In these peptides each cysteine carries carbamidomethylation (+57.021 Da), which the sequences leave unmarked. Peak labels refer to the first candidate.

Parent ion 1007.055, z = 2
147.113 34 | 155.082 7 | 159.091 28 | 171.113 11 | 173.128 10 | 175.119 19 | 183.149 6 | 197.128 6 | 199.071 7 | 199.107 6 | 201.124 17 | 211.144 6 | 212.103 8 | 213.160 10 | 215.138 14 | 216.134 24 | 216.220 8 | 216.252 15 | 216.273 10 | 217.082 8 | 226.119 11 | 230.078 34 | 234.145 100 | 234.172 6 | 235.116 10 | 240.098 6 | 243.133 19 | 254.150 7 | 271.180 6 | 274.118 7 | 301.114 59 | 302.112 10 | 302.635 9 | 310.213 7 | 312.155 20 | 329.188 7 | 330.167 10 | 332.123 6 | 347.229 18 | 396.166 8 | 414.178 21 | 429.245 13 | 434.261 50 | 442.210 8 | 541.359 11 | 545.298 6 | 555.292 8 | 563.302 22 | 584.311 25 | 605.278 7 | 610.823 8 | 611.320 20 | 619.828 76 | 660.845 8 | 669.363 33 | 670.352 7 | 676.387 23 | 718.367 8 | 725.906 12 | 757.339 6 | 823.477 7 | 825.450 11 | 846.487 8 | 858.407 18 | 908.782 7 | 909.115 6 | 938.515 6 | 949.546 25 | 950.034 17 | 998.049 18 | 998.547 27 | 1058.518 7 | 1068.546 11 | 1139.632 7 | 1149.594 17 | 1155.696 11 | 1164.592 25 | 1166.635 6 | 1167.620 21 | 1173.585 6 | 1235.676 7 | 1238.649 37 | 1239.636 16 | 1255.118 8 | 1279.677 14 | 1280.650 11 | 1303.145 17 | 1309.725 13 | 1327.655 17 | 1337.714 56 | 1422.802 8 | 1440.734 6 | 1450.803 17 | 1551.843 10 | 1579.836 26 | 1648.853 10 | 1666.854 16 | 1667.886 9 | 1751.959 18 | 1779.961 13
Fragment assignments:
  147.113 y1
  234.145 y2
  347.229 y3
  434.261 y4
  563.302 y5
  676.387 y6
  846.487 y8
  1155.696 y11
  949.546 y18²⁺
  230.078 b2
  301.114 b3
  858.407 b8
  1068.546 b10
  1167.620 b11
  584.311 b11²⁺
  1238.649 b12
  619.828 b12²⁺
  1337.714 b13
  669.363 b13²⁺
  1450.803 b14
  725.906 b14²⁺
  1579.836 b15
  1779.961 b17
  216.134 y2-H2O
  545.298 y5-H2O
  1149.594 b11-H2O
  610.823 b12-H2O²⁺
  611.320 b12-NH3²⁺
  660.845 b13-NH3²⁺
  1648.853 b16-H2O
  1309.725 a13
  1422.802 a14
  1551.843 a15
  1751.959 a17
  998.049 p-H2O²⁺
  998.547 p-NH3²⁺
  171.113 internal VA
  173.128 internal LS-CO
  183.149 internal PI-CO
  199.071 internal ES-H2O
  201.124 internal LS
  211.144 internal PI
  213.160 internal IV
  215.138 internal LE-CO
  217.082 internal ES
  243.133 internal LE
  310.213 internal PIV
  312.155 internal LES-H2O
  330.167 internal LES
Best hit: DNALSNSRPIVAVLESISK (99%)
Modifications: none
Formula: C86H149N25O30
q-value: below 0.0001
Source protein: Fimbrin (EmuJ_000786800, A0A068Y664)
Location: 535-553
Protein's organism: Echinococcus multilocularis
Observed mass: 2012.095 Da
Stretches of unproven order: L4-R8, P9-I10

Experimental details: Source species: Echinococcus multilocularis. Vesicle tissue lysed in 8 M urea, reduced, alkylated, short SDS-PAGE, lane cut into five slices, in-gel trypsin digestion; nanoLC C18 40-min gradient on Q Exactive, data-dependent top-10 label-free acquisition. The protease used was trypsin. Ion dissociation was performed by HCD.